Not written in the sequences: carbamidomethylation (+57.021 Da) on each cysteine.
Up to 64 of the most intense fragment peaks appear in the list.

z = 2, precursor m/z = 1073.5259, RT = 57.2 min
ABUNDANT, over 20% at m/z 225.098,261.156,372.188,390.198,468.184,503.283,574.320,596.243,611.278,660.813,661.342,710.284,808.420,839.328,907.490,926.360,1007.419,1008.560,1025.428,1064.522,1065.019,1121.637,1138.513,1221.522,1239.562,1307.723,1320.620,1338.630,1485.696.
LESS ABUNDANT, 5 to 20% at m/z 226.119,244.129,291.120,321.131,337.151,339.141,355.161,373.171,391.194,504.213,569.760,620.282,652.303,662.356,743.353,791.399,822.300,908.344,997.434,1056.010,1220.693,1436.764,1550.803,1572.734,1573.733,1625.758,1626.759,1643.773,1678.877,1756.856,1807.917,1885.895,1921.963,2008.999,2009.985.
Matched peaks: 261.156 = y2, 390.198 = y3, 503.283 = y4, 574.320 = y5, 808.420 = y7, 907.490 = y8, 1220.693 = y11, 1307.723 = y12, 1436.764 = y13, 1550.803 = y14, 1678.877 = y15, 1807.917 = y16, 1921.963 = y17, 2008.999 = y18, 225.098 = b2, 339.141 = b3, 468.184 = b4, 596.243 = b5, 710.284 = b6, 839.328 = b7, 926.360 = b8, 1025.428 = b9, 1138.513 = b10, 569.760 = b10(2+), 1239.562 = b11, 620.282 = b11(2+), 1338.630 = b12, 1485.696 = b13, 743.353 = b13(2+), 1572.734 = b14, 1643.773 = b15, 1756.856 = b16, 1885.895 = b17, 244.129 = y2-NH3, 372.188 = y3-H2O, 373.171 = y3-NH3, 791.399 = y7-NH3, 321.131 = b3-H2O, 822.300 = b7-NH3, 908.344 = b8-H2O, 1007.419 = b9-H2O, 504.213 = b9-H2O(2+), 611.278 = b11-H2O(2+), 1320.620 = b12-H2O, 660.813 = b12-H2O(2+), 1625.758 = b15-H2O, 997.434 = a9, 1064.522 = p-H2O(2+), 1065.019 = p-NH3(2+), 1573.733 = b14 iso1, 1626.759 = b15-H2O iso1, 2009.985 = y18 iso1
Possible peptides:
#1 HSNEQNESVLTVFSAIENK | 0.99
Molecular formula: C91H144N26O34
Precursor mass error: +1.6 ppm
Intensity explained: 85%
Protein match: Transcriptional regulator LrhA (lrhA, A0A6L9JNX2)
Location: 269-287
Measured neutral mass: 2145.037 Da
Order not shown by the fragments: N18-K19

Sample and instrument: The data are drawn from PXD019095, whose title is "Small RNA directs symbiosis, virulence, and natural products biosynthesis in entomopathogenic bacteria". The sample comes from Photorhabdus laumondii. The sample was digested using trypsin. Data were collected on Q Exactive.